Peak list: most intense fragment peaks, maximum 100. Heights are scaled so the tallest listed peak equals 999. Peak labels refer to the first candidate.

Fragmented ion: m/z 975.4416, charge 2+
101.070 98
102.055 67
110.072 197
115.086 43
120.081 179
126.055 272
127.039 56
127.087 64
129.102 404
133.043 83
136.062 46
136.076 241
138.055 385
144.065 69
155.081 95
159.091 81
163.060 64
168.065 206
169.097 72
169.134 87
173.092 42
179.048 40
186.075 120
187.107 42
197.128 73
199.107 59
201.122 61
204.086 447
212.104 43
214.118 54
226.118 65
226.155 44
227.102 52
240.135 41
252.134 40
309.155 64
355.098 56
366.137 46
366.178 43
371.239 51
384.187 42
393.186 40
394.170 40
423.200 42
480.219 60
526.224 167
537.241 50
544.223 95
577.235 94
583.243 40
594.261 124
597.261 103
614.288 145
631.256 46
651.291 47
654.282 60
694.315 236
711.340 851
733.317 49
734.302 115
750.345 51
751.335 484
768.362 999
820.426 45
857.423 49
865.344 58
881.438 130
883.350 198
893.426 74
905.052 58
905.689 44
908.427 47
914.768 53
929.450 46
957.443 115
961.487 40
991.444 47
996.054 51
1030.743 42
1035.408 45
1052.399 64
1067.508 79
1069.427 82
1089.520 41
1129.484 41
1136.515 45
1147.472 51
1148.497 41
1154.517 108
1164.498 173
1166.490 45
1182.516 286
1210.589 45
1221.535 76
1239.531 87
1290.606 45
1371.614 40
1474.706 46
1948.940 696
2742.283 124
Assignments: {"101.070": "immonium Q", "159.091": "immonium W", "252.134": "int GPP", "309.155": "int PPN", "366.178": "int GPPN", "393.186": "b4-H2O", "394.170": "b4-NH3", "423.200": "int PPNN", "526.224": "b5", "537.241": "int PPNNN", "583.243": "b10-NH3++", "594.261": "int PPNNNG", "597.261": "y6-NH3", "614.288": "y6", "654.282": "b6", "694.315": "y7-NH3", "711.340": "y7", "751.335": "y8-NH3", "768.362": "y8", "865.344": "b8-H2O", "881.438": "y9", "883.350": "b8", "1052.399": "b9-NH3", "1069.427": "b9", "1154.517": "a10", "1164.498": "b10-H2O", "1182.516": "b10", "1221.535": "b11-H2O", "1239.531": "b11"}
Best match: [-17.0265]-QNGKDQNDWIGPPNNNGV - 0.90
Monoisotopic mass: 1948.8664 Da | Share of listed intensity explained: 43% | Bonds covered: 7 of 17 | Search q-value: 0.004

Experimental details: The specimen is from Mus musculus. Experimental condition: material: pancreas; extract: peptides, guanidine HCl extraction and solid phase extraction, reduced and alkylated. No protease step here; the peptides were measured undigested. Spectrometer: Q Exactive.